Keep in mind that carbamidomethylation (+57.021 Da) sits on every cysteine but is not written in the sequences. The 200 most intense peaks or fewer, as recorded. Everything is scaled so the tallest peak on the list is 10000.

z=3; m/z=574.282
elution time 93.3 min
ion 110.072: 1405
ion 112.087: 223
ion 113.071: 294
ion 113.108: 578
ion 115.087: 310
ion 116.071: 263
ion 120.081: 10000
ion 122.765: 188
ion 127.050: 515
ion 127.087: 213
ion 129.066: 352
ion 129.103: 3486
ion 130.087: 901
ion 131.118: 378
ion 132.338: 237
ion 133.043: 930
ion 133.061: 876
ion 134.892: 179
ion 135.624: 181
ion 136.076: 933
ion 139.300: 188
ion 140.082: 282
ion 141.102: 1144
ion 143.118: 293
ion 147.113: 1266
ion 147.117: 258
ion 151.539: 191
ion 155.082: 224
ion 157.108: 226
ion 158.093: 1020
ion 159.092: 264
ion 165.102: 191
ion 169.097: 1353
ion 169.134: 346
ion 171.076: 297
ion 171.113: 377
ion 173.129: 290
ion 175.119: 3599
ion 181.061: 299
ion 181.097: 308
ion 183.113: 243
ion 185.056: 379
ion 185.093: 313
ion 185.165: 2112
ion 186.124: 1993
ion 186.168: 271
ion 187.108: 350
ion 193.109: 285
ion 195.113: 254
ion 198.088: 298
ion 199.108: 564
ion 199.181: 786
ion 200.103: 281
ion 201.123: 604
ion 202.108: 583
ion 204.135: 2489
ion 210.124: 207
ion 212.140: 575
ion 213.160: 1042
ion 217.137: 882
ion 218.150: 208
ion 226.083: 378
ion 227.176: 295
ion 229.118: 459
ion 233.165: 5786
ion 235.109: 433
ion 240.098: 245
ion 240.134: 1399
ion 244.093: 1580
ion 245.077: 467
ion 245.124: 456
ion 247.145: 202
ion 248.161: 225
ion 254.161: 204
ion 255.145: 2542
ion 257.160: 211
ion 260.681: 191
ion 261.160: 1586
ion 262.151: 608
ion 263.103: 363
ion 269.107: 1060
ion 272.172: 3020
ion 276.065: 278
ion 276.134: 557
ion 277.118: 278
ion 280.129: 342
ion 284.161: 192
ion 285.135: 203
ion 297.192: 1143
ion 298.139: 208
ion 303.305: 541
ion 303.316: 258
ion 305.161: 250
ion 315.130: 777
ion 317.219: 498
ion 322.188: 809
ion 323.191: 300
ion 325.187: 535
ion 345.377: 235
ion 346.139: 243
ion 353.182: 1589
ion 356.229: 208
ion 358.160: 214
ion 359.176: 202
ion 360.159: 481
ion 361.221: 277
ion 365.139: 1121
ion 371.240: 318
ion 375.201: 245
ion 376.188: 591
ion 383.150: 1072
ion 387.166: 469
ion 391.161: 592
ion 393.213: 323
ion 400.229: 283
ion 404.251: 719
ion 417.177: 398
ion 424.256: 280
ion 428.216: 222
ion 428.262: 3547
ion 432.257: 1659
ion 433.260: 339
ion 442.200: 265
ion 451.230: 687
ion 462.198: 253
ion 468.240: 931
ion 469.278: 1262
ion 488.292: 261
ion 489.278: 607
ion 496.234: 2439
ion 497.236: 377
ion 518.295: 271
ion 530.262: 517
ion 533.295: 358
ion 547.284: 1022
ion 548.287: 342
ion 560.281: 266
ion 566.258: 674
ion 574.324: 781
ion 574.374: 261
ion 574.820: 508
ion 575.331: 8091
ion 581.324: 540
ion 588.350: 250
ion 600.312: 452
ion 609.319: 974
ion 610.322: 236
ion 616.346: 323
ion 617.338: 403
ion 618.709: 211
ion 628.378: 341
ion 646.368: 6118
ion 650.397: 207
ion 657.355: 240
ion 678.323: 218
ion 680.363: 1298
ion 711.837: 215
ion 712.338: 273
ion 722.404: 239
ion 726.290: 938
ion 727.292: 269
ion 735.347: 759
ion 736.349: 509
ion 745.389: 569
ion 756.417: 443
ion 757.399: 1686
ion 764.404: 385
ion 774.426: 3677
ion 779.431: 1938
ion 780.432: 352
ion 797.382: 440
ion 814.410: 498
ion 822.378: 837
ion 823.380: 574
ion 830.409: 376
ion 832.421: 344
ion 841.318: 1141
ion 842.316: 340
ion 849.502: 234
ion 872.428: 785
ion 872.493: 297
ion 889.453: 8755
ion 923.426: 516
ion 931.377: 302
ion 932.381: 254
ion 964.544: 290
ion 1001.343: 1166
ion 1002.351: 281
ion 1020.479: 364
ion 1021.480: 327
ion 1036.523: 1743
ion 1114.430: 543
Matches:
1. VLMLDEPTSGMDAVSR (prob. 90%)
Chemical formula: C71H121N19O26S2 | Calculated mass: 1719.8172 Da | Share of listed intensity explained: 12% | Bond coverage: 11 of 15 | From protein: Phospholipid-transporting ATPase ABCA3 (Abca3, Q8R420) | Residues: 685-700 | Species: Mus musculus | Observed mass: 1719.824 Da | Order not fixed by the main ion series: V1-L2, M3-E6
Interpreted peaks:
immonium R-NH3 112.09
y1-H2O 157.11
y1-NH3 158.09
y1 175.12
a2 185.17
a2 isotope 186.17
b2 213.16
y2-NH3 245.12
y2 262.15
y3 361.22
y4 432.26
y4 isotope 433.26
y5-NH3 530.26
y5 547.28
y5 isotope 548.29
y11-H2O++ 566.26
y6 678.32
y7 735.35
y7 isotope 736.35
y8 822.38
y8 isotope 823.38
y9 923.43
y10 1020.48
y10 isotope 1021.48

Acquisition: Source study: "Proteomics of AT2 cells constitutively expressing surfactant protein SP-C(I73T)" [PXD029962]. Sample: Mus musculus. Recorded for this sample: strain: C57BL/6J; material: isolated lung alveolar type 2 cells; genotype: Sftpc I73T knock-in (I73T/CreERT). Protease: trypsin. Run on Q Exactive HF, fragmented with HCD.